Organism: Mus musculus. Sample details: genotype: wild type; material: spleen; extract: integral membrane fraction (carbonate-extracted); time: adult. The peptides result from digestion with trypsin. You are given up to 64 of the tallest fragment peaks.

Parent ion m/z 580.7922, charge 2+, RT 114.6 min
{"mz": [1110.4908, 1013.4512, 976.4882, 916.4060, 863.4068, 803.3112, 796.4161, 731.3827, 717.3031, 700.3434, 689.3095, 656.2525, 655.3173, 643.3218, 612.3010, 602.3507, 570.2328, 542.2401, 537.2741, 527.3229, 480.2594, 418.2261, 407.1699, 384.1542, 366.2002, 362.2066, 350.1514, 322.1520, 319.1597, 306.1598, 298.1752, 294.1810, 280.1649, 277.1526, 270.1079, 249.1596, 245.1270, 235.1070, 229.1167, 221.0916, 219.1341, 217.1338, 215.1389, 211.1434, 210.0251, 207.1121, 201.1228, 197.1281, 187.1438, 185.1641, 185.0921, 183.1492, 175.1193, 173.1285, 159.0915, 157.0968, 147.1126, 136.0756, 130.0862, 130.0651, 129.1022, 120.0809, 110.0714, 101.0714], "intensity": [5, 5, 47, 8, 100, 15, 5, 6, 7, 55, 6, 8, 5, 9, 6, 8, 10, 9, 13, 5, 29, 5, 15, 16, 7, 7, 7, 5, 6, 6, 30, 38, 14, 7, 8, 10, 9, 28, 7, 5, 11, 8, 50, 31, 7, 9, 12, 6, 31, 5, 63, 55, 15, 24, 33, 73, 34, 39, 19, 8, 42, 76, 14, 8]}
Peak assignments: 147.1126 [y1 +K]; 294.1810 [y2 +F]; 480.2594 [y3 +W]; 643.3218 [y4 +Y]; 700.3434 [y5 +G]; 863.4068 [y6 +Y]; 976.4882 [y7 +L]; 537.2741 [y8++ +P]; 185.0921 [b2 +SP]; 298.1752 [b3 +L]; 129.1022 [y1-H2O]; 130.0862 [y1-NH3]; 277.1526 [y2-NH3]; 280.1649 [b3-H2O]; 157.0968 [a2]; 183.1492 [int PL-CO]; 211.1434 [int PL]; 221.0916 [int YG]; 322.1520 [int YW-CO]; 350.1514 [int YW]; 384.1542 [int YGY]; 407.1699 [int GYW]; 570.2328 [int YGYW]; 120.0809 [F immonium]; 136.0756 [Y immonium]; 159.0915 [W immonium]
Best candidate: SPLYGYWFK
Certainty: 99%
Formula: C60H77N11O13
Error: -0.3 ppm
Matched intensity: 68%
Backbone bonds with an ion: 8 of 8
Residues whose order the peaks leave open: none